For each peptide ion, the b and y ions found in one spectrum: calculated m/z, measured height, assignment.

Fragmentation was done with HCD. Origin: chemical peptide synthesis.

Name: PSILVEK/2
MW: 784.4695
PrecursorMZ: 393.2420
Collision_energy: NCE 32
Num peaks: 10
147.113 899 y1
185.092 609 b2
276.155 549 y2
298.176 390 b3
375.224 639 y3
411.260 280 b4
488.308 440 y4
510.329 50 b5
601.392 330 y5
688.424 999 y6

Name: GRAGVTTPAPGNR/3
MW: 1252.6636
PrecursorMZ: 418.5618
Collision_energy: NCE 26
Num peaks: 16
175.119 20 y1
222.122 270 y4++
271.656 10 b6++
306.167 290 y6++
322.180 20 b7++
346.183 60 y3
356.690 20 y7++
370.706 30 b8++
441.257 100 b5
443.236 999 y4
514.273 140 y5
542.305 160 b6
611.326 639 y6
643.352 380 b7
712.374 10 y7
811.442 50 b9

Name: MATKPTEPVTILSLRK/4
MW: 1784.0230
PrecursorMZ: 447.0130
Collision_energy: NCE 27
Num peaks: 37
147.113 92 y1
203.085 115 b2
252.169 46 y4++
303.214 11 y2
308.711 103 y5++
342.894 161 y9+++
365.253 57 y6++
380.189 34 b7++
415.777 149 y7++
416.298 69 y3
428.715 115 b8++
451.942 46 y12+++
465.311 34 y8++
478.250 23 b9++
494.640 115 y13+++
503.330 655 y4
513.837 368 y9++
528.322 126 y14+++
528.773 92 b10++
529.280 46 b5
552.001 884 y15+++
578.358 46 y10++
585.315 34 b11++
616.414 517 y5
628.882 34 y11++
630.328 23 b6
677.409 999 y12++
729.498 126 y6
741.456 57 y13++
759.371 92 b7
830.546 218 y7
929.614 23 y8
955.492 23 b9
1026.667 69 y9
1056.539 34 b10
1155.710 23 y10
1256.757 11 y11

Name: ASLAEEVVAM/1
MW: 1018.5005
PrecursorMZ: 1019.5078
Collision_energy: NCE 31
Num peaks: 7
159.076 80 b2
272.160 310 b3
343.198 370 b4
472.240 460 b5
601.283 999 b6
700.351 759 b7
799.420 130 b8

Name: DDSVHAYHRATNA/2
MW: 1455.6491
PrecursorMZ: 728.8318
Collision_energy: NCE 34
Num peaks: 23
204.098 30 y2
231.061 150 b2
318.093 310 b3
417.162 30 b4
452.225 40 y8++
520.755 949 y9++
532.284 180 y5
541.244 80 b9++
554.221 380 b5
570.289 100 y10++
576.763 70 b10++
613.805 310 y11++
625.258 270 b6
627.286 100 b11++
669.343 380 y6
671.318 180 y12++
684.308 120 b12++
788.321 90 b7
832.406 759 y7
903.443 999 y8
925.380 50 b8
1040.502 549 y9
1139.570 30 y10

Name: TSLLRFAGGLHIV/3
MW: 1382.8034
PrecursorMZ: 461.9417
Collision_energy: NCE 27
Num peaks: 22
118.086 20 y1
189.087 310 b2
231.170 90 y2
286.182 20 b5++
298.182 10 y6++
302.171 20 b3
359.716 10 b6++
368.229 70 y3
481.313 10 y4
485.285 90 y9++
538.335 20 y5
541.827 509 y10++
571.356 30 b5
577.327 90 b11++
595.356 110 y6
598.369 999 y11++
633.870 10 b12++
641.885 629 y12++
666.393 20 y7
813.462 20 y8
903.505 10 b9
1016.589 60 b10

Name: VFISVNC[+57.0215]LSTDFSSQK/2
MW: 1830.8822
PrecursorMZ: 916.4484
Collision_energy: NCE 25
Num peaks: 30
147.113 70 y1
247.144 999 b2
275.171 40 y2
360.228 240 b3
362.203 140 y3
447.260 220 b4
449.235 240 y4
546.329 80 b5
596.304 180 y5
643.788 50 y11++
660.372 70 b6
693.322 40 y12++
711.331 150 y6
736.838 80 y13++
793.380 320 y14++
812.378 230 y7
820.402 70 b7
866.914 40 y15++
899.411 639 y8
933.486 50 b8
1012.495 320 y9
1020.518 10 b9
1172.525 300 y10
1236.593 20 b11
1286.568 939 y11
1383.661 10 b12
1385.637 230 y12
1470.693 10 b13
1472.669 519 y13
1585.753 110 y14